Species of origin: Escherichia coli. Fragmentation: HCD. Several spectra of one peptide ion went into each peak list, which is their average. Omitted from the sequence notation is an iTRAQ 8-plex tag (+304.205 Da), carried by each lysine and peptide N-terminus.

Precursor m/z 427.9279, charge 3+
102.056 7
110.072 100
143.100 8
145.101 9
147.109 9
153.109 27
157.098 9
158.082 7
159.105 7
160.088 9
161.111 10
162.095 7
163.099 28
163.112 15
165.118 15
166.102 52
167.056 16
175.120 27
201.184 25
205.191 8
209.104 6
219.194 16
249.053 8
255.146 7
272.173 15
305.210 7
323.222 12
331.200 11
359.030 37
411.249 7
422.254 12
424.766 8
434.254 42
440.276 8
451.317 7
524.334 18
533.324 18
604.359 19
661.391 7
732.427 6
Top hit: EVAHLRPR
How sure: 0.99
Close rivals: none
Modifications: only the fixed ones; Molecular formula: C49[13C]7H96N19[15N]O14; Calculated mass: 1280.7620 Da; From protein: Asparagine--tRNA ligase (asnS, P0A8M0); Location: 123-130; Taxon: Escherichia coli; Residues the ladder does not order: H4-R6
Ions assigned: 175.120 is y1, 272.173 is y2, 424.766 is y7^2, 434.254 is b1, 533.324 is b2, 604.359 is b3, 255.146 is y2-17, 411.249 is y3-17, 524.334 is y4-17, 661.391 is y5-17, 331.200 is y5-17^2, 732.427 is y6-17, 422.254 is precursor-17^3, 209.104 is internal-AH, 102.056 is E immonium, 110.072 is H immonium, 305.210 is tag ion